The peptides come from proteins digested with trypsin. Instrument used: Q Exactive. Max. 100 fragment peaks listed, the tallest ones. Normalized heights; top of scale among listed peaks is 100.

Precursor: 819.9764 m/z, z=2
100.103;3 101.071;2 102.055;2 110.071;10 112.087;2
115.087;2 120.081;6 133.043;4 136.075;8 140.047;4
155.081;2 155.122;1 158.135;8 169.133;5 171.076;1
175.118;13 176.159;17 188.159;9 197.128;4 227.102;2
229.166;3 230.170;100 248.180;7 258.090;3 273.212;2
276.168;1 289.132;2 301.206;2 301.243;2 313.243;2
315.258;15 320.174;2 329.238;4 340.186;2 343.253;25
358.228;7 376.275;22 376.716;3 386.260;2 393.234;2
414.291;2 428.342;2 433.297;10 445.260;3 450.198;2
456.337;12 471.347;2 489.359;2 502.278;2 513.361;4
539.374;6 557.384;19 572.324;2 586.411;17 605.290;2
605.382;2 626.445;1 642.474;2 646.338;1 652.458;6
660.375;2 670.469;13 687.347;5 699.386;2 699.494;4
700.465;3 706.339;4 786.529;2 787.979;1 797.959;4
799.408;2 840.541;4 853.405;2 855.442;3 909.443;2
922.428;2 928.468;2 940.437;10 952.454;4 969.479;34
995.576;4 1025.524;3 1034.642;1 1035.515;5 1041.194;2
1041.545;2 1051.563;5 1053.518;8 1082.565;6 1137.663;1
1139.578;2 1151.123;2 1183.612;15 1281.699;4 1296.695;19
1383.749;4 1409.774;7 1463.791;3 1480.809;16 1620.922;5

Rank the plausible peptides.
1) [TMT6plex]-QSC[Carbamidomethyl]TFSLPLK[TMT6plex] (fairly high)

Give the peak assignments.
[(376.28, "y1+"), (489.36, "y2+"), (586.41, "y3+"), (699.49, "y4+"), (786.53, "y5+"), (1034.64, "y7+"), (1281.70, "y9+"), (358.23, "b1+"), (445.26, "b2+"), (605.29, "b3+"), (706.34, "b4+"), (853.41, "b5+"), (940.44, "b6+"), (1053.52, "b7+"), (471.35, "y2-H2O+"), (922.43, "b6-H2O+"), (1035.52, "b7-H2O+"), (1025.52, "a7+"), (101.07, "imm(Q)"), (120.08, "imm(F)"), (133.04, "imm(C(cam))"), (230.17, "intact tag")]

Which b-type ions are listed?
b1, b2, b3, b4, b5, b6 and b7.

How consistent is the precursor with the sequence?
A theoretical m/z of 819.9681 puts the error at +10.1 ppm.

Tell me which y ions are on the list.
y1, y2, y3, y4, y5, y7 and y9.